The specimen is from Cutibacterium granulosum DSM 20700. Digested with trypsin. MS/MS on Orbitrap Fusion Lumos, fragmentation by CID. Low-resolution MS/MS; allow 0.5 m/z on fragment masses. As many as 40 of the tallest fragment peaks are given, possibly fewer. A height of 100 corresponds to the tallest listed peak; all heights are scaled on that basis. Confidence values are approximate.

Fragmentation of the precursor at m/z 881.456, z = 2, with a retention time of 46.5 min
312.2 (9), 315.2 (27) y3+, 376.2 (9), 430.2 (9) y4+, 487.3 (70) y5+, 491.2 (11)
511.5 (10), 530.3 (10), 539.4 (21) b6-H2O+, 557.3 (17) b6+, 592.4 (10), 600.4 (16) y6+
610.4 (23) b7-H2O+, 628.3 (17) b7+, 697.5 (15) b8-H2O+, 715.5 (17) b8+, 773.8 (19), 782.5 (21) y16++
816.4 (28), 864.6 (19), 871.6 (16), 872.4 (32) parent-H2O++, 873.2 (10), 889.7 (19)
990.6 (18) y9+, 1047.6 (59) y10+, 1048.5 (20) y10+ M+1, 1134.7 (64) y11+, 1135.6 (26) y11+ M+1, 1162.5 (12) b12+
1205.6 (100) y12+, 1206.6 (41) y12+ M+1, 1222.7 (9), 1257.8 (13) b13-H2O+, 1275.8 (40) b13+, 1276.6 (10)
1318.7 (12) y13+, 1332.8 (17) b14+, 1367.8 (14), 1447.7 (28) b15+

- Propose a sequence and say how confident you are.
  VVSGTIASGDQFIGDPAK
How sure: 99%
Other possibilities: nothing close

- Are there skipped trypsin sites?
  Missed cleavages: none.